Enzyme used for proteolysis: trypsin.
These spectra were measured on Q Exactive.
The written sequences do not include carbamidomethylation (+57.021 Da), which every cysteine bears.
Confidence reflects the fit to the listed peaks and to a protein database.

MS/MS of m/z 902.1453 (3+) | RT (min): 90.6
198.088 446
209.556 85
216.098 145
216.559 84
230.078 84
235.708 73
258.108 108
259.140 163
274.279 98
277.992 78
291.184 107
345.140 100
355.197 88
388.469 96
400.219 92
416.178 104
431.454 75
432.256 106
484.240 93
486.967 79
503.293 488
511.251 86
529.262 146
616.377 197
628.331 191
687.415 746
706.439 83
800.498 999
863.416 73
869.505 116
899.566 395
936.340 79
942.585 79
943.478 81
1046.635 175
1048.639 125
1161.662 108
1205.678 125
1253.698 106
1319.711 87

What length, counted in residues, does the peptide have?
It contains 25 residues.

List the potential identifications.
* ASGAELVKITSQDENDFVLALAREK (confidence 99%)

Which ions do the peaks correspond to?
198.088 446 b3-H2O+
209.556 85 ?
216.098 145 b3+
216.559 84 ?
230.078 84 int(ND)
235.708 73 ?
258.108 108 int(GAE)
259.140 163 ?
274.279 98 ?
277.992 78 ?
291.184 107 ?
345.140 100 int(SGAE)
355.197 88 ?
388.469 96 ?
400.219 92 ?
416.178 104 b5+
431.454 75 ?
432.256 106 y3+
484.240 93 ?
486.967 79 ?
503.293 488 y4+
511.251 86 b6-H2O+
529.262 146 b6+
616.377 197 y5+
628.331 191 b7+
687.415 746 y6+
706.439 83 ?
800.498 999 y7+
863.416 73 ?
869.505 116 b9+
899.566 395 y8+
936.340 79 ?
942.585 79 ?
943.478 81 ?
1046.635 175 y9+
1048.639 125 ?
1161.662 108 y10+
1205.678 125 ?
1253.698 106 ?
1319.711 87 ?

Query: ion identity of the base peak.
At m/z 800.498: y7+, corresponding to the last 7 residues (LALAREK), charge 1+.

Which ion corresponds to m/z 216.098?
m/z 216.098 corresponds to b3+, i.e. the first 3 residues (ASG), charge 1+.

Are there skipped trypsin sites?
The enzyme failed to cut after K8 and R23, giving a count of 2.

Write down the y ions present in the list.
y3, y4, y5, y6, y7, y8, y9 and y10.